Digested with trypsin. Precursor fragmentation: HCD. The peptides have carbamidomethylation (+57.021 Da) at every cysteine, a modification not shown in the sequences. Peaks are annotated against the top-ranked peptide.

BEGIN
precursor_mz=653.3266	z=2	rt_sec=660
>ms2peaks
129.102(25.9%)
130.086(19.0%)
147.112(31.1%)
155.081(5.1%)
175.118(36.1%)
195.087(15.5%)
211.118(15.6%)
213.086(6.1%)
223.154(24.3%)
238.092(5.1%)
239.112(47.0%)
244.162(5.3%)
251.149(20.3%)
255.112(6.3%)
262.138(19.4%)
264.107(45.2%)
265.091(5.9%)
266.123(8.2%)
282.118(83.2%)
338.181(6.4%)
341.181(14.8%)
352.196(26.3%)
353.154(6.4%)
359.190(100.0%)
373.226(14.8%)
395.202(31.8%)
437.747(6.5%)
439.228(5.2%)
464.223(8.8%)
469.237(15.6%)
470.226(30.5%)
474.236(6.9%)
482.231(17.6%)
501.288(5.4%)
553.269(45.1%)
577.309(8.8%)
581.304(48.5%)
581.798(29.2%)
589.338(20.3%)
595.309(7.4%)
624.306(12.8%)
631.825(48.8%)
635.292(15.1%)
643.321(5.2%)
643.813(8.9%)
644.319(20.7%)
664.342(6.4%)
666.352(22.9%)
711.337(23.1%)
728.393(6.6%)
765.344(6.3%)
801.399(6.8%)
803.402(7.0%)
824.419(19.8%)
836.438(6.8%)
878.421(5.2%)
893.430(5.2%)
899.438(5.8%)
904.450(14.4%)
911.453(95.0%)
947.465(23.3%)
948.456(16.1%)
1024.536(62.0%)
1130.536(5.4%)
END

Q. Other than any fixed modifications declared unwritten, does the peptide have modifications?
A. Yes, namely carbamylation on the N-terminus.

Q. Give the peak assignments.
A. 147.11 = y1, 262.14 = y2, 359.19 = y3, 624.31 = y5, 711.34 = y6, 824.42 = y7, 911.45 = y8, 1024.54 = y9, 581.30 = y10²⁺, 282.12 = b2, 395.20 = b3, 482.23 = b4, 947.47 = b8, 474.24 = b8²⁺, 129.10 = y1-H2O, 130.09 = y1-NH3, 341.18 = y3-H2O, 469.24 = y4-H2O, 470.23 = y4-NH3, 264.11 = b2-H2O, 464.22 = b4-H2O, 577.31 = b5-H2O, 664.34 = b6-H2O, 801.40 = b7-H2O, 644.32 = parent-H2O²⁺, 213.09 = PD internal, 223.15 = HL-CO internal, 251.15 = HL internal, 266.12 = HQ internal, 338.18 = HLS internal, 353.15 = SHQ internal

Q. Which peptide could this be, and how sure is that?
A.
* [Carbamyl]-THLSLSHQPDK, probability 0.99